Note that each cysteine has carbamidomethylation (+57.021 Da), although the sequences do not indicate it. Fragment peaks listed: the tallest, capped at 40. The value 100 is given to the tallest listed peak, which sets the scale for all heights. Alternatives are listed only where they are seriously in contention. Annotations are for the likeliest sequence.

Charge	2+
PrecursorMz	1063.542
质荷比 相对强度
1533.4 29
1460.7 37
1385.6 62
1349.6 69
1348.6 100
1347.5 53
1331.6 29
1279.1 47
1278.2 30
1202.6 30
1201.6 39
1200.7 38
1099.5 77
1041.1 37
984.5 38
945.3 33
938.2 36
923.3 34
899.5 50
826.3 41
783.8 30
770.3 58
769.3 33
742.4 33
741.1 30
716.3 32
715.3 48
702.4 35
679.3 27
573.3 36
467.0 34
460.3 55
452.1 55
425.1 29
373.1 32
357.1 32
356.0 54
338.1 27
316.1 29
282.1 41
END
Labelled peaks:
460.3: y4+
573.3: y5+ +I
769.3: y7+ +PV
984.5: y9+ +NT
1099.5: y10+ +D
1200.7: y11+ +T
1347.5: y12+ +F
1460.7: y13+ +I
356.0: b4-H2O+
First choice: GSQTYEIFTDNTPVITALR
Estimated probability: 90%
Theoretical neutral mass: 2125.0691 Da; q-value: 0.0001; Source protein: TPR repeat (Tery_1518, Q115M2); Position in protein: 443-461; Residues the ladder does not order: G1-E6, N11-T12, P13-V14, T16-R19

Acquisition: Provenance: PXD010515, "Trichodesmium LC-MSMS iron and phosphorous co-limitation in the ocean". organism=Trichodesmium erythraeum IMS101. The sample: strain: IMS101. Proteins were proteolysed with trypsin. Data acquired on Orbitrap Fusion. The fragment scans are low resolution (about ±0.5 m/z).